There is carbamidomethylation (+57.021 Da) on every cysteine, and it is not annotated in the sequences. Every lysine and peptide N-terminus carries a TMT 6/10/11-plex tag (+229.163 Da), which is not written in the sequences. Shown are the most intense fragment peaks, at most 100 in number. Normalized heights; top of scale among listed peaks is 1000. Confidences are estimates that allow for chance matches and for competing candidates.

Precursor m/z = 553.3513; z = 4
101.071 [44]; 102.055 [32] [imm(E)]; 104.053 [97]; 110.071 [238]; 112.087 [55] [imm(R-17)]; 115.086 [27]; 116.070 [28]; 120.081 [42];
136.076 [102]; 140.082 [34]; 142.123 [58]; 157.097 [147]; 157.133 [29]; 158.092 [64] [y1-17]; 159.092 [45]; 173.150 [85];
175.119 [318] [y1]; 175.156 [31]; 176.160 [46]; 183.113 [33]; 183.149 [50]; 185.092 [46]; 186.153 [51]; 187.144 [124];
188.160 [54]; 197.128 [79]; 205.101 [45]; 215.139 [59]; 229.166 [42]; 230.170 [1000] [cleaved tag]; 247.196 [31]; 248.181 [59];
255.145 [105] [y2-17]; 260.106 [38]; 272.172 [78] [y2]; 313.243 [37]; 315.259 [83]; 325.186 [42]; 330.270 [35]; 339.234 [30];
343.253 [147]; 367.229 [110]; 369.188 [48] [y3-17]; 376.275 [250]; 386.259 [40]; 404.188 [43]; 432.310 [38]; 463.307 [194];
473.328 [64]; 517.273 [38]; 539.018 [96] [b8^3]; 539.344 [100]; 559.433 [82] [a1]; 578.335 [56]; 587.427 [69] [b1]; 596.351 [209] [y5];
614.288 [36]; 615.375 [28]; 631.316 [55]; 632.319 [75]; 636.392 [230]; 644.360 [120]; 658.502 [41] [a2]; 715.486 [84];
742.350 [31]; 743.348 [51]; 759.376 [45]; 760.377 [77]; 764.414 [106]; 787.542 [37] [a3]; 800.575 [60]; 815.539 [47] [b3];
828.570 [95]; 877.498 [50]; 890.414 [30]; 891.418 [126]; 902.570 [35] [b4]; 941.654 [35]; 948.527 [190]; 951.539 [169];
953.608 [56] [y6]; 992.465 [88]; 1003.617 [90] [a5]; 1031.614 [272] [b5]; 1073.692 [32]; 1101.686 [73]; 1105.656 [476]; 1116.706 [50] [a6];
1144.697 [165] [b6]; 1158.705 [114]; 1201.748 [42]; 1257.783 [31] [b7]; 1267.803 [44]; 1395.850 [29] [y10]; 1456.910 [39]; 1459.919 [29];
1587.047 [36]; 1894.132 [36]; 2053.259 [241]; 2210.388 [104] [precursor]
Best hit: KVESELIKPINPR
Assignment confidence: 99%
Elemental formula: C92[13C]12H179N22[15N]3O26; Precursor mass error: -0.3 ppm; Explained intensity: 34%; Backbone bonds with an ion: 9 of 12; From protein: Vitamin K-dependent protein S (PROS1, P07225); Location: 433-445; Measured neutral mass: 2209.376 Da; Residues whose order the peaks leave open: V2-E3, P9-N11

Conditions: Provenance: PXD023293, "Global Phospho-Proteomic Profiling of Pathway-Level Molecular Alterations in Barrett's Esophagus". The sample was sourced from Homo sapiens. Enzyme: trypsin. The mass spectrometer used for acquisition was Q Exactive HF-X. Fragment peaks have been charge-reduced to 1+ wherever their charge could be determined.